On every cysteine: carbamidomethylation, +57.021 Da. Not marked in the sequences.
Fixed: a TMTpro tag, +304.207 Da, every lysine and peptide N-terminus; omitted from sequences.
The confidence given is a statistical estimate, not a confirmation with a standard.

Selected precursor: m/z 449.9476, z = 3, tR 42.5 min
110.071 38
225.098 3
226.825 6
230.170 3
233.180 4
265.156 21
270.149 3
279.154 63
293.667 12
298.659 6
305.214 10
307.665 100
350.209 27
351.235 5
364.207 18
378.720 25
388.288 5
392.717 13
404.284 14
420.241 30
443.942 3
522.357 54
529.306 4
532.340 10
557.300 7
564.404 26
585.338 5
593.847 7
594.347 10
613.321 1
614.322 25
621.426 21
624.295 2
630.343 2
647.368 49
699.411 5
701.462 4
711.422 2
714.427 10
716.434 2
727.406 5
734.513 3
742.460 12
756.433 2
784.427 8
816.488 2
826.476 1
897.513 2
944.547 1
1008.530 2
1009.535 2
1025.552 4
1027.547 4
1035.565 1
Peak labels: b3++ = 307.665 | b2++ = 279.154 | y2 = 522.357 | imm H = 110.071 | b1 = 420.241 | b3 = 614.322 | y3 = 621.426 | b4++ = 364.207 | tag ion = 305.214 | b2 = 557.300 | b3-H2O++ = 298.659 | b4 = 727.406 | a4 = 699.411 | a2 = 529.306 | b2-H2O++ = 270.149 | precursor-H2O+++ = 443.942 | y4 = 734.513 | b6 = 897.513 | b5 = 826.476
Interpretation: DHGLVAK 0.99
Formula: C48[13C]14H104N12[15N]4O16 | Monoisotopic mass: 1346.8167 Da | Precursor mass error: +3.1 ppm | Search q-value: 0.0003 | Source protein: Dihydroflavonol-4-reductase (dfrA, Q6MRE5) | Organism: Bdellovibrio bacteriovorus | Neutral mass: 1346.821 Da | Order not fixed by the main ion series: none

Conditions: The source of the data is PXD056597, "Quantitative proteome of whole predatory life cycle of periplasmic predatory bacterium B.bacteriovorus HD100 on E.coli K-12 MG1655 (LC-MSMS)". Biological source: Bdellovibrio bacteriovorus HD100. Experimental condition: strain: HD100 and K-12 MG1655; material: cell pellet; genotype: wild type; medium: Ca/HEPES buffer. Peptides were generated by digestion with trypsin. Data acquired on Orbitrap Fusion Lumos.